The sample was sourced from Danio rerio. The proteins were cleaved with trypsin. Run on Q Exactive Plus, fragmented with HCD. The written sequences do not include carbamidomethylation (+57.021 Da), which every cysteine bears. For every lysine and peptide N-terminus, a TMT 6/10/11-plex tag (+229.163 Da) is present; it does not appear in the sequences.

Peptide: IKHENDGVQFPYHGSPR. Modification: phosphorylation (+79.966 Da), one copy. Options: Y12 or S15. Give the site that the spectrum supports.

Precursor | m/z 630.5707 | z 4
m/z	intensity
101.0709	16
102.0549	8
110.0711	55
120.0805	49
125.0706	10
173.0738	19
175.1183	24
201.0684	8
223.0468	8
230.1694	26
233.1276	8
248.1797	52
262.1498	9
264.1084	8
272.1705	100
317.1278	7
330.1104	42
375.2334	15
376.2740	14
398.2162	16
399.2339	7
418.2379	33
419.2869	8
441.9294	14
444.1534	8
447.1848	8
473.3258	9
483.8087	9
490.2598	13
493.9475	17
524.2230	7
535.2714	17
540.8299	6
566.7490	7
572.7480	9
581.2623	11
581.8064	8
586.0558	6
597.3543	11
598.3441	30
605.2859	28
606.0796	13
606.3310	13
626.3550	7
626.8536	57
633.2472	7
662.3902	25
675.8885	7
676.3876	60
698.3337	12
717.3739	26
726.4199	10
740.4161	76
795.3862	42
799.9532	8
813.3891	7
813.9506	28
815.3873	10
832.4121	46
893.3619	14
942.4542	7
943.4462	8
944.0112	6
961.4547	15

Modified at S15: IKHENDGVQFPYHGS(ph)PR. The observation of y5²⁺ at 317.1278, y5 at 633.2472 and b12²⁺ at 944.0112 is consistent with S15 and inconsistent with Y12.

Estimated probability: 99%
Peak assignments:
  101.07 immonium Q
  102.05 immonium E
  110.07 immonium H
  120.08 immonium F
  175.12 y1
  230.17 intact tag
  272.17 y2
  317.13 y5²⁺
  398.22 y4-H3PO4
  399.23 b6³⁺
  418.24 b7³⁺
  419.29 b3²⁺
  447.18 y7²⁺
  483.81 b4²⁺
  493.95 b9³⁺
  535.27 y5-H3PO4
  540.83 b5²⁺
  598.34 b6²⁺
  606.08 parent-H3PO4⁴⁺
  606.33 parent-H3PO4⁴⁺ isotope
  626.85 b7²⁺
  633.25 y5
  676.39 b8²⁺
  698.33 y6-H3PO4
  740.42 b9²⁺
  795.39 y7-H3PO4
  813.95 b10²⁺
  893.36 y7
  942.45 y8-H3PO4
  944.01 b12²⁺